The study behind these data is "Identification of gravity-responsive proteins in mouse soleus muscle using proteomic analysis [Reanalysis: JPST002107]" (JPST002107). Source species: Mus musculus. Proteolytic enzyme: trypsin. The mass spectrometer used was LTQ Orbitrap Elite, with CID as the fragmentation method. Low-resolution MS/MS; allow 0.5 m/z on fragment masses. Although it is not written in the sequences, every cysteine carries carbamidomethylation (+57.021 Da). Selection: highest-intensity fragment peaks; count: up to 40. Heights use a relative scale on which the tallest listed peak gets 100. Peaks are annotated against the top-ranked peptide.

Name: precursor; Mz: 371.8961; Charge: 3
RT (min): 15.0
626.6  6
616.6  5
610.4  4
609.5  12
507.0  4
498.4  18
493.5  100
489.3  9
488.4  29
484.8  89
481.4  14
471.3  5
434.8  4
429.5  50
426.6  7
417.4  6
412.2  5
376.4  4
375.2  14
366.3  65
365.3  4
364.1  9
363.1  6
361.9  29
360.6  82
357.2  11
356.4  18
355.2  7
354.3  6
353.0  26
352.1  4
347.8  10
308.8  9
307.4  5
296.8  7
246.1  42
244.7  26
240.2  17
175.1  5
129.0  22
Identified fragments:
175.1  y1 +R
246.1  y2 +A
375.2  y3 +E
488.4  y4 +L
244.7  y4++
616.6  y5 +K
308.8  y5++
429.5  y7++ +IQ
493.5  y8++ +Q
129.0  b2++ +KQ
498.4  b4 +IQ
626.6  b5 +K
434.8  b7++ +LE
471.3  y4-NH3
240.2  b2-NH3
366.3  prec-H2O+++
376.4  y3 13C
489.3  y4 13C
Rank 1: KQIQKLEAR, probability 0.50 / KQLQKLEAR, probability 0.50
Leucine and isoleucine cannot be told apart here.